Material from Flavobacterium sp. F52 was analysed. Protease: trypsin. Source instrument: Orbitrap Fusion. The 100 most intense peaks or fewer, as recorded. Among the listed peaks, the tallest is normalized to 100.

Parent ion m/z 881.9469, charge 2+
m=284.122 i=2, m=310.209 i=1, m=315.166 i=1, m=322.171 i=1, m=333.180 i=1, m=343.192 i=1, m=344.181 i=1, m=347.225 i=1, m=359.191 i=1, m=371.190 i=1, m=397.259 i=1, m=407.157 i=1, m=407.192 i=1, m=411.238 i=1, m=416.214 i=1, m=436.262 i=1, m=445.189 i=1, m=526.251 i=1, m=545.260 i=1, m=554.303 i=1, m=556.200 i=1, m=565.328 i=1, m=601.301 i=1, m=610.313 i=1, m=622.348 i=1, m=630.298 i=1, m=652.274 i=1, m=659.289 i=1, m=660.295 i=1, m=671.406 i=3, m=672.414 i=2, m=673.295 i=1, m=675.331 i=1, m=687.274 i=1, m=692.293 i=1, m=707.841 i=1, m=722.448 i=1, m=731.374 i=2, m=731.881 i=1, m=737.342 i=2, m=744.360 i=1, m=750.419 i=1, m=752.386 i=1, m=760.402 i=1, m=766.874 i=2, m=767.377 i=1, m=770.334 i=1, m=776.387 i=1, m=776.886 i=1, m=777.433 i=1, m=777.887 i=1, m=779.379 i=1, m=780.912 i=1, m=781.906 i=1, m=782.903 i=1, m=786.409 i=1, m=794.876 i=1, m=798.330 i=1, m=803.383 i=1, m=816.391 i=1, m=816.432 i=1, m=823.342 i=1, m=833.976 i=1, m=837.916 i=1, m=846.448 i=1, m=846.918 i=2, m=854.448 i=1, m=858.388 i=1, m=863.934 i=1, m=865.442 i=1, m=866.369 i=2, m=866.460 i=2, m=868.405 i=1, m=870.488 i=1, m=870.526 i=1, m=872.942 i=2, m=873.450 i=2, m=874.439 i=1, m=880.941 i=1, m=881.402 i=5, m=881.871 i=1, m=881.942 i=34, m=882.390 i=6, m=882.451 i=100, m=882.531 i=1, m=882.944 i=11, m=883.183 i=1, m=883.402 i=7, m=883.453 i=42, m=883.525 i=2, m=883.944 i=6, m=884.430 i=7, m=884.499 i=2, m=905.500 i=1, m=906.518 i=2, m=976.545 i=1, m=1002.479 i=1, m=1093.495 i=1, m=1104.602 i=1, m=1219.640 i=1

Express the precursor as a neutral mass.
The value is 1761.879 Da, the product of (m/z − 1.00728) and 2.

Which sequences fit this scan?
{"AETLEDQASFPIKDAK": "99%"}

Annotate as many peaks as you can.
881.942 [prec(2+)]; 671.406 [y6]; 872.942 [prec-H2O(2+)]; 284.122 [b3-H2O]; 873.450 [prec-H2O(2+)+i]; 731.374 [y13(2+)]; 672.414 [y6+i]; 659.289 [b6]; 781.906 [y14(2+)]; 610.313 [y11(2+)]; 770.334 [b7-NH3]; 837.916 [y15-NH3(2+)]; 1104.602 [y10]; 344.181 [int ETL]; 660.295 [b6+i]; 526.251 [b5-H2O]; 858.388 [b8]; 315.166 [y3-H2O]; 976.545 [y9]; 905.500 [y8]; 333.180 [y3]; 1219.640 [y11]; 731.881 [y13(2+)+i]